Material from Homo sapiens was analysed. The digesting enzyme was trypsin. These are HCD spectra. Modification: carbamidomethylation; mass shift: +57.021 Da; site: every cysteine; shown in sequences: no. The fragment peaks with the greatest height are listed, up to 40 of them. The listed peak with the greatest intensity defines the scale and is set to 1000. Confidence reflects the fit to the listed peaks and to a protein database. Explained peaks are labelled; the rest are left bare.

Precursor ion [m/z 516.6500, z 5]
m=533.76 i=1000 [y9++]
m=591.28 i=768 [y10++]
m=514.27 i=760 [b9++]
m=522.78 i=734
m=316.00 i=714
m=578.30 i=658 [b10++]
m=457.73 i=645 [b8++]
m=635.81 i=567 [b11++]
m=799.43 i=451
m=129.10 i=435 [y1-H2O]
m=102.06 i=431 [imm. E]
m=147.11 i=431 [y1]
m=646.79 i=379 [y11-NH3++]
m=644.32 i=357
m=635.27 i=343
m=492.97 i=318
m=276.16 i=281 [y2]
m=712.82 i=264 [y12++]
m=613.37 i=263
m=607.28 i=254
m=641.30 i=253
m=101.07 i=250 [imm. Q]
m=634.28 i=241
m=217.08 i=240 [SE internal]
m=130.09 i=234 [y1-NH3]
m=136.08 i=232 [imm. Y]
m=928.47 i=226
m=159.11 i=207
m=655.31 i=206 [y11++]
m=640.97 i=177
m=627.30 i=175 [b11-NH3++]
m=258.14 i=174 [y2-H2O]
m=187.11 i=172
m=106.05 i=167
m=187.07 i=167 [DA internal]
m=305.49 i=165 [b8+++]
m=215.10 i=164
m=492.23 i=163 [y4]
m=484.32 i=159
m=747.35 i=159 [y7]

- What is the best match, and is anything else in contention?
  TARDAQRDLQDQDYRTGPSEEK
Certainty: very high, 99%